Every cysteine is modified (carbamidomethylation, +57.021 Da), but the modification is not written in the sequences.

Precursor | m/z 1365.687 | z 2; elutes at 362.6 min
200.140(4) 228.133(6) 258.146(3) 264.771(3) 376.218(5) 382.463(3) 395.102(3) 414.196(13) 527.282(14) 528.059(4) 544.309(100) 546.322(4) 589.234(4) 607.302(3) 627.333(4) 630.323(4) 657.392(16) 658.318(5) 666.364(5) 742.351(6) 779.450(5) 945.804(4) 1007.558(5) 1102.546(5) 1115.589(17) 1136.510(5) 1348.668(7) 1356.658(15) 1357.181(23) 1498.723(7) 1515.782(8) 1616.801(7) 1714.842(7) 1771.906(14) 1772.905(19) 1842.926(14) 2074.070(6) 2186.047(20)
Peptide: NIADLMTQAGVEELESENKIPATQK selected as M+1 (65%); alternatively NIADLMTQ(deam)AGVEELESENKIPATQK (20%)
Protein's organism: Homo sapiens
Precursor neutral mass: 2729.359 Da (M+1 peak)
Identified fragments for the leading candidate: y(3) = 376.218; y(5) = 544.309; y(6) = 657.392; y(10) = 1115.589; y(16) = 1771.906; y(17) = 1842.926; b(2) = 228.133; b(4) = 414.196; b(5) = 527.282; b(6) = 658.318; b(20) = 2186.047; y(2)-NH3 = 258.146; b(7)-NH3 = 742.351; a(2) = 200.140; a(6) = 630.323; precursor-NH3(2+) = 1356.658; y(16)+i = 1772.905

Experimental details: The sample was prepared from Homo sapiens. Recorded for this sample: material: cell lysate tryptic digest; method: 1D RP UHPLC-MS/MS, 600 min gradient. Proteins were proteolysed with trypsin. Note that fragmentation was by HCD.